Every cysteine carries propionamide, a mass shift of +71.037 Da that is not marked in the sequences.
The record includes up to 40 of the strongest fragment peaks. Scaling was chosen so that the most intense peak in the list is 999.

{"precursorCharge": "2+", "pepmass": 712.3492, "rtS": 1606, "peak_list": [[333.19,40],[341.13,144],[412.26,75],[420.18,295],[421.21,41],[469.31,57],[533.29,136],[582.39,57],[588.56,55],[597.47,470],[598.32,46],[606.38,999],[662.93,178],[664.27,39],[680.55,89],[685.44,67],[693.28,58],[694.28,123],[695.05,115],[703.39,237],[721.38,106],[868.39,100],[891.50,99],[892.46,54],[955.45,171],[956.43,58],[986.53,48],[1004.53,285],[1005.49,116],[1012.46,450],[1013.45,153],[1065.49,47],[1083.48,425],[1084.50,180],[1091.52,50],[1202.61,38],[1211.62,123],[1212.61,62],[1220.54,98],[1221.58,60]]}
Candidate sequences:
#1 VIQAGSM[Oxidation]GMISEGK (confidence 99%)
PTMs: oxidation on M7
Molecular formula: C58H102N16O21S2
Precursor error: -0.6 ppm
Share of listed intensity explained: 87%
Bond coverage: 12 of 13
Neutral mass: 1422.684 Da
Order not fixed by the main ion series: G13-K14
Fragment matches:
ion	m/z
y12 2+	606.38
y12-H2O 2+	597.47
y10	1012.46
y11	1083.48
y4	420.18
b10	1004.53
y11 M+1	1084.50
y13 2+	662.93
y9	955.45
y10 M+1	1013.45
b3	341.13
y5	533.29
y12	1211.62
b10 M+1	1005.49
y7	721.38
y8	868.39
b9	891.50
b12	1220.54
b4	412.26
b7-H2O	685.44
y12 M+1	1212.61
b12 M+1	1221.58
y9 M+1	956.43
b5	469.31
b9 M+1	892.46
b11	1091.52
b10-H2O	986.53
y11-H2O	1065.49
y4 M+1	421.21
y3	333.19
y6	664.27
b12-H2O	1202.61

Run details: Experimental condition: run type: fraction series; organism: Methanosaeta and Candidatus Velamenicoccus archaeovorus (enrichment culture); material: cells; medium: methanogenic medium with limonene as carbon source; extract: 10 000 S pellet (10kS cells); fraction: gel slice 02. Digestion protease: trypsin. Tandem mass spectra were obtained on LTQ Orbitrap Velos by means of CID fragmentation. Low-resolution MS/MS; allow 0.5 m/z on fragment masses.